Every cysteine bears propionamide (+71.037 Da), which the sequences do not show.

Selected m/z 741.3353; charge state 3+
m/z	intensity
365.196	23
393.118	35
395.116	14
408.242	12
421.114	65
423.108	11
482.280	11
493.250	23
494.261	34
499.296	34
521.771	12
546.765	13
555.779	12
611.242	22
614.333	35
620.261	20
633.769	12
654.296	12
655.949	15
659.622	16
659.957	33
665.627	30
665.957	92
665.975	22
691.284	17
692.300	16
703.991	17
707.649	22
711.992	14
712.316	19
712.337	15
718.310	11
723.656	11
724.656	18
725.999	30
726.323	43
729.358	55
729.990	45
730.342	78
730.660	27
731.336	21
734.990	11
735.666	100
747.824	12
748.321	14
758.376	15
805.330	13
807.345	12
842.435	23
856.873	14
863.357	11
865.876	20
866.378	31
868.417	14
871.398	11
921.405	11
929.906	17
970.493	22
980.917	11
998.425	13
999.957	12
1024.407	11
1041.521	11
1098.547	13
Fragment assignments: none
First choice: not identified

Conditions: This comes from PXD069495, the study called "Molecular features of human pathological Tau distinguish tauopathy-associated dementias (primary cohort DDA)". Sample from Homo sapiens. Sample conditions: material: cerebral cortex; clinical group: chronic traumatic encephalopathy; extract: sarkosyl-insoluble fraction. Proteins were digested with trypsin. Mass spectrometer used: timsTOF Pro.